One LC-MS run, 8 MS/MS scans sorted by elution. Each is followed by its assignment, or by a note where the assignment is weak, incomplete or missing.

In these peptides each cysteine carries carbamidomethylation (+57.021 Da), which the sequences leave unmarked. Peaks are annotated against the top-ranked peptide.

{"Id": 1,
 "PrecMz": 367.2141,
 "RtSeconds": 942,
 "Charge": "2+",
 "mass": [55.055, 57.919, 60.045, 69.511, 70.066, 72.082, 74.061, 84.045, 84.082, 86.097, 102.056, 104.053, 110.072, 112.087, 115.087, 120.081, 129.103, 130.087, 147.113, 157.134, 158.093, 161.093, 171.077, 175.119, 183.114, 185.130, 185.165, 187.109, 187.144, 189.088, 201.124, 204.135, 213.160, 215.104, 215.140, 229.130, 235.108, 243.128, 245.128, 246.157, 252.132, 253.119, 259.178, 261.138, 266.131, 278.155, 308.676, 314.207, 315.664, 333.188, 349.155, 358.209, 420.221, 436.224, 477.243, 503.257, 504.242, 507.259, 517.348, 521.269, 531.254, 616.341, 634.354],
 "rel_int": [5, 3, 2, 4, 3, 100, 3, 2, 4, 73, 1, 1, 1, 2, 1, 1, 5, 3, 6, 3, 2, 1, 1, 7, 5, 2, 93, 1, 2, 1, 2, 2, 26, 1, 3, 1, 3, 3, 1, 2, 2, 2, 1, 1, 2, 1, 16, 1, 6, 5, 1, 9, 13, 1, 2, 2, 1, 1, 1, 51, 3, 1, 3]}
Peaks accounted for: {"175.119": "y1 +R", "246.157": "y2 +A", "333.188": "y3 +S", "420.221": "y4 +S", "201.124": "b2 +TV", "314.207": "b3 +L", "158.093": "y1-NH3", "229.130": "y2-NH3", "183.114": "b2-H2O", "74.061": "a1", "358.209": "precursor-H2O^2", "185.165": "internal VL-CO", "213.160": "internal VL", "60.045": "imm S", "72.082": "imm V", "86.097": "imm L/I", "112.087": "imm R-NH3"}
Top hit: TVLSSAR, probability 55%; alternatively other, probability 45%

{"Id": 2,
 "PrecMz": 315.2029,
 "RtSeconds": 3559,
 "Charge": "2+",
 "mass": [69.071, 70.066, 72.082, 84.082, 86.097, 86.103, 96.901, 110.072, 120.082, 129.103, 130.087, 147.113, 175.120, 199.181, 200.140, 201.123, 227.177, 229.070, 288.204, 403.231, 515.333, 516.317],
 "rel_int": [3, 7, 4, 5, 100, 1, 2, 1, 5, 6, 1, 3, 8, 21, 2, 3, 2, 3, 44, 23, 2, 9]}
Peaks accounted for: {"147.113": "y1 +K", "403.231": "y5", "516.317": "y6 +L", "227.177": "b2 +IL", "129.103": "y1-H2O", "130.087": "y1-NH3", "199.181": "a2", "84.082": "imm K-NH3", "86.097": "imm L/I"}
Top hit: ILAAGGK, probability 45%; alternatively other, probability 55%

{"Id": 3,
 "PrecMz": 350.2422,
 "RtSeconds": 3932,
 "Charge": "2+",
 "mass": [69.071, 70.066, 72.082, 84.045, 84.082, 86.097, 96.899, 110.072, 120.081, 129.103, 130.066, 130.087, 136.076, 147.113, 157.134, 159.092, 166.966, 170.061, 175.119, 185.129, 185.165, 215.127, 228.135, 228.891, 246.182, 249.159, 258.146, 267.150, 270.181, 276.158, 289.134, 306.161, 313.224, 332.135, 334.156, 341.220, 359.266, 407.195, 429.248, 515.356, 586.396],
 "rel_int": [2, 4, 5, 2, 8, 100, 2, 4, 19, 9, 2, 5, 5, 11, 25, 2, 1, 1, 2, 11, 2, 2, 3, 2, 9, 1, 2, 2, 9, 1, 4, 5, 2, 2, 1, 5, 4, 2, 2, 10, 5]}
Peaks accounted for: {"147.113": "y1 +K", "246.182": "y2 +V", "359.266": "y3 +L", "515.356": "y5 +GV", "586.396": "y6 +A", "185.129": "b2 +LA", "341.220": "b4 +GV", "129.103": "y1-H2O", "130.087": "y1-NH3", "157.134": "a2", "313.224": "a4", "228.135": "internal AGV", "270.181": "internal GVL", "72.082": "imm V", "84.082": "imm K-NH3", "86.097": "imm L/I"}
Top hit: LAGVLVK, probability 60%; alternatively LAGVIVK, probability 10%; alternatively other, probability 30%

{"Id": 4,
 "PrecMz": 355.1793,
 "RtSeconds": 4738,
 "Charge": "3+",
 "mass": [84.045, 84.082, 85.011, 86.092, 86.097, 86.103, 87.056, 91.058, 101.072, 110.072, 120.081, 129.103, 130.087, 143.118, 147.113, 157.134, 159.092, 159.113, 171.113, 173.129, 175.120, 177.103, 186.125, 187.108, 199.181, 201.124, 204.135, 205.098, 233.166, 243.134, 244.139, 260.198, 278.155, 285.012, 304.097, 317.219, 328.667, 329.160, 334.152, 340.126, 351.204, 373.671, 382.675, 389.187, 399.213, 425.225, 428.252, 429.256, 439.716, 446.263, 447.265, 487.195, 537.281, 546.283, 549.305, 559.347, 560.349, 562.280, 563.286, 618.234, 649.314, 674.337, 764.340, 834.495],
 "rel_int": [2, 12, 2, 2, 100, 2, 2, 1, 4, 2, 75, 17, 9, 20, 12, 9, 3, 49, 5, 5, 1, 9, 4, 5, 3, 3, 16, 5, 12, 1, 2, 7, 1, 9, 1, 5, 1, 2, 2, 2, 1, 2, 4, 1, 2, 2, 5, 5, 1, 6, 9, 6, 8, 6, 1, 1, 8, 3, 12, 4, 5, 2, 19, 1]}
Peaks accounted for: -
Top hit: not identified

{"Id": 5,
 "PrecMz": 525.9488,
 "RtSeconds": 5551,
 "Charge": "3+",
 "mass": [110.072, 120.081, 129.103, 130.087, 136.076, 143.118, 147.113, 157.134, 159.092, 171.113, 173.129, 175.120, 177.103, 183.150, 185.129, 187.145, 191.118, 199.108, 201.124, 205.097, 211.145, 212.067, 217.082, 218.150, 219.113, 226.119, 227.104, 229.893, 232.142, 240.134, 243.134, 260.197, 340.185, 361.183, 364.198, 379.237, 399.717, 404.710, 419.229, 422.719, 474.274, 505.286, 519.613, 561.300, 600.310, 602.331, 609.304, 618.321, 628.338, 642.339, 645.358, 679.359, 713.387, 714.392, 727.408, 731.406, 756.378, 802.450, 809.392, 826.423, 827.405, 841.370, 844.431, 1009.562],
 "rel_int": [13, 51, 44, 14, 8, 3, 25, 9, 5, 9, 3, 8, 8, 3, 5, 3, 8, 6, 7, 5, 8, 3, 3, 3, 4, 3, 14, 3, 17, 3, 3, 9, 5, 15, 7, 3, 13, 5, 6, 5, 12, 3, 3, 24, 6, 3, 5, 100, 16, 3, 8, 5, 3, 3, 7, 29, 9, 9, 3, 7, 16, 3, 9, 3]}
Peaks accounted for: -
Top hit: no reliable match

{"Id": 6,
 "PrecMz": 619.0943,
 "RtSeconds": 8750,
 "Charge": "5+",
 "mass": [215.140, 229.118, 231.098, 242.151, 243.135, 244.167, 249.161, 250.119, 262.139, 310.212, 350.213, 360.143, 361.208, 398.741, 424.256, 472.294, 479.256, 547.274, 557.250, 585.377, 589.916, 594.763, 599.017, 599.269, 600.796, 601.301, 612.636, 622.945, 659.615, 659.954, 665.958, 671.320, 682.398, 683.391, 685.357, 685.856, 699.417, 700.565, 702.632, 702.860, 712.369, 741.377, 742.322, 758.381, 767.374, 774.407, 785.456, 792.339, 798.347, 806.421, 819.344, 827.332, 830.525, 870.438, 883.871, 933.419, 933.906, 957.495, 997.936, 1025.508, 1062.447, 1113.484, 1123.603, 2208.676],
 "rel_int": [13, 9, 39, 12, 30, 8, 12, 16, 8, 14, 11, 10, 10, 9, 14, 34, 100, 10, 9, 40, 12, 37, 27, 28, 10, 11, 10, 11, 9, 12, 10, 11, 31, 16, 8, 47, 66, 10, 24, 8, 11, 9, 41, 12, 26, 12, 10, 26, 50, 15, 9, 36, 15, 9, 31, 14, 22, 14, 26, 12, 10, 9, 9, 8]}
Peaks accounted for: -
Top hit: no peptide assigned

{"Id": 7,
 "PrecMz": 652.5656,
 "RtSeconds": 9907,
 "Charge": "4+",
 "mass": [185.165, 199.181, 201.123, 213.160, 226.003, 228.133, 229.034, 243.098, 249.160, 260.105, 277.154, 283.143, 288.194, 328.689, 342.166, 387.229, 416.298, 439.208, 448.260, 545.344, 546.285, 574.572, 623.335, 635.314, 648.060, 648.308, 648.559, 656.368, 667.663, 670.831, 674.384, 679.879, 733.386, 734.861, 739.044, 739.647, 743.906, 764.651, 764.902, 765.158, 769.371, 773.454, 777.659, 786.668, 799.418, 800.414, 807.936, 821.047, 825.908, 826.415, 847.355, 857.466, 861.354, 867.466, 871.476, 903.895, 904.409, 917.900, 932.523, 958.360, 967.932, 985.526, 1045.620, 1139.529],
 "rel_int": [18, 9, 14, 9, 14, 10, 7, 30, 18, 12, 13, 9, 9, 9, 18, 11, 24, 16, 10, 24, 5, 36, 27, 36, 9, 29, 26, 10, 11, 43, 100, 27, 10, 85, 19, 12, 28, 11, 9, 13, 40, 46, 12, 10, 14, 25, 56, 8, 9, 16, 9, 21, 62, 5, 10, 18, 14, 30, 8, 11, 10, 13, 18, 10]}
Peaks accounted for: -
Top hit: no confident match

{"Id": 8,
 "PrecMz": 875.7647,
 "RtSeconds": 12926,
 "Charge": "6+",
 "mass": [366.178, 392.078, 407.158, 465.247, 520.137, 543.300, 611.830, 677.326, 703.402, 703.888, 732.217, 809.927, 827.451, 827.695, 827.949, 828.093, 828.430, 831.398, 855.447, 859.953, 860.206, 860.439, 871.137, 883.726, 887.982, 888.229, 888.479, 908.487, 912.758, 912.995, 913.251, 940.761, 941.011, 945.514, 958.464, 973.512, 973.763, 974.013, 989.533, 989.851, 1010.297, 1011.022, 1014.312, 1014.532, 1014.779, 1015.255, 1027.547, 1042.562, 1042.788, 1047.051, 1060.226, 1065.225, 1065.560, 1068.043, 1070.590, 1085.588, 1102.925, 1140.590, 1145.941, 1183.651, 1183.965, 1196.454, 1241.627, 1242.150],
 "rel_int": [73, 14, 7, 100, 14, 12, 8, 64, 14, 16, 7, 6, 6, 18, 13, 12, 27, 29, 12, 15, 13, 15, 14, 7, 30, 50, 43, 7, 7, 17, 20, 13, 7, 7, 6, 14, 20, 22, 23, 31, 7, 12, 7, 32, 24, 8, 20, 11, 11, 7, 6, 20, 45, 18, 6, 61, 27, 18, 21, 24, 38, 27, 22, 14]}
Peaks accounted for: -
Top hit: none found

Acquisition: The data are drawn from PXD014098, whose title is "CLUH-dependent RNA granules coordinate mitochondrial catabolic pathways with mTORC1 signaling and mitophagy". The biological source of the sample is Mus musculus. Sample conditions: material: primary hepatocytes; genotype: liver-specific Cluh knockout. The digestion used trypsin. Spectra were acquired by HCD fragmentation; the instrument was Q Exactive.